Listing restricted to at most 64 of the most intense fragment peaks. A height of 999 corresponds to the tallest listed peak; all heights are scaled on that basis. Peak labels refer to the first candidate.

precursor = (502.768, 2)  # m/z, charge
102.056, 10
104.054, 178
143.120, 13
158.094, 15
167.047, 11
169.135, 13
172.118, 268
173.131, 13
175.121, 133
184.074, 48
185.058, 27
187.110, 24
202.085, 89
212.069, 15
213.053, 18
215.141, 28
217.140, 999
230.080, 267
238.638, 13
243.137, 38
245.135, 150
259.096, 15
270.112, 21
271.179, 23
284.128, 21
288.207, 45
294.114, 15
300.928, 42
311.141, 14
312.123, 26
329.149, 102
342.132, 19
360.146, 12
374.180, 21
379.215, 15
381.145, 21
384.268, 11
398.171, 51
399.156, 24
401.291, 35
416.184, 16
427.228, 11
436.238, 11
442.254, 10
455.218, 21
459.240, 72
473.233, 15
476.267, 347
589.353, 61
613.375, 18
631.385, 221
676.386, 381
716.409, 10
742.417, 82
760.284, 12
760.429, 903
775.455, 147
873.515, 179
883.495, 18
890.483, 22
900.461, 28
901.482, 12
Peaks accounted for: 175.12 y1, 379.22 y3, 476.27 y4, 238.64 y4++, 589.35 y5, 676.39 y6, 775.46 y7, 890.48 y8, 230.08 b2, 329.15 b3, 416.18 b4, 158.09 y1-NH3, 459.24 y4-NH3, 212.07 b2-H2O, 213.05 b2-NH3, 311.14 b3-H2O, 312.12 b3-NH3, 398.17 b4-H2O, 399.16 b4-NH3, 202.09 a2
Putative peptide: NDVSIPGFR [99%]
PTMs: none
Molecular formula: C44H69N13O14
Backbone bonds with an ion: 7 of 8
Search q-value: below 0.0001
Observed mass: 1003.521 Da
Residues whose order the peaks leave open: G7-F8

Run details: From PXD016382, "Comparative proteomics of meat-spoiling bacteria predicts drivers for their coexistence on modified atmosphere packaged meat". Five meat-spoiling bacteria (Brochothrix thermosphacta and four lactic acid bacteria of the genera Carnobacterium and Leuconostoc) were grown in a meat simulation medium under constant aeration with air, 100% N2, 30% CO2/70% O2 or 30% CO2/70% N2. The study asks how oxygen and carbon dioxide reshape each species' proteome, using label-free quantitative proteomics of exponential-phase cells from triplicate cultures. Conditions of this sample: material: bacterial cells; medium: meat simulation medium; time: exponential growth phase. Proteolysis was carried out with trypsin. Instrument = Q Exactive HF-X; fragmentation = HCD.